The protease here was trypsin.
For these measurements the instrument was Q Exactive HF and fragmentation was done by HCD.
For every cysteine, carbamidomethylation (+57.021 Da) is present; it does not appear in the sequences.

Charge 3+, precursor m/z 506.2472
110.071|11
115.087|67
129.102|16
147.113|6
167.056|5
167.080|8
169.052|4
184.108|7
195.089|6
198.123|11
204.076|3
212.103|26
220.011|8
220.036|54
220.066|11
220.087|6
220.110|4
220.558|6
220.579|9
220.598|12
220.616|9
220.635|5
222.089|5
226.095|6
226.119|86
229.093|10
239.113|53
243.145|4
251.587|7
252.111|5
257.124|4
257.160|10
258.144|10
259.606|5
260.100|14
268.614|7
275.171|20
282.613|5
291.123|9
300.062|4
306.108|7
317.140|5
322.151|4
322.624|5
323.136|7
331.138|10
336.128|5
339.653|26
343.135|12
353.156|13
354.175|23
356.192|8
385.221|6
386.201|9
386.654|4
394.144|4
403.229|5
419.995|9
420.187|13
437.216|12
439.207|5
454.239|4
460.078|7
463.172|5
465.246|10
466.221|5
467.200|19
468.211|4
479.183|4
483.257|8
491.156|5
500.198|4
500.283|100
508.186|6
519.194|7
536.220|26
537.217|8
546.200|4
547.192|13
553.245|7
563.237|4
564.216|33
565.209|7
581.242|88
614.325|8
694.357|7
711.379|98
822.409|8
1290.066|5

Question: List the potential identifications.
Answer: THNNNPQPNPQQK [very high, 99%]

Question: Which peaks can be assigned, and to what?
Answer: y(4) (500.283), y(6) (711.379), b(5) (581.242), int PQ (226.119), b(2) (239.113), b(5)-NH3 (564.216), int NP (212.103), b(6)^2 (339.653), int PQQ (354.175), y(2) (275.171), b(4) (467.200), y(1)-H2O (129.102), b(3) (353.156), int NPQP (437.216), int NNN (343.135), Imm-H (110.071), int PQ-CO (198.123), y(2)-NH3 (258.144), b(6)-NH3^2 (331.138), y(2)-H2O (257.160), int NN (229.093), y(3)-NH3 (386.201), b(5)^2 (291.123), y(5) (614.325), y(7)-NH3 (822.409), y(6)^2 (356.192), y(4)-NH3 (483.257), a(5) (553.245), y(6)-NH3 (694.357), int NP-CO (184.108), y(3)-H2O (385.221), y(1) (147.113), int HN (252.111), a(4) (439.207), b(5)-NH3^2 (282.613), b(3)-NH3 (336.128), y(3) (403.229), int QQ (257.124), b(5)-H2O (563.237)

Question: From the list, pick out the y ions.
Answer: y1, y2, y3, y4, y5 and y6.

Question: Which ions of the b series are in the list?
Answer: b2, b3, b4, b5 and b6.

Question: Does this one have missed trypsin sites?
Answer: Zero.

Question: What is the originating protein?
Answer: Skeleton binding protein 1 (sbp1, Q9NFF5), residues 315 to 327.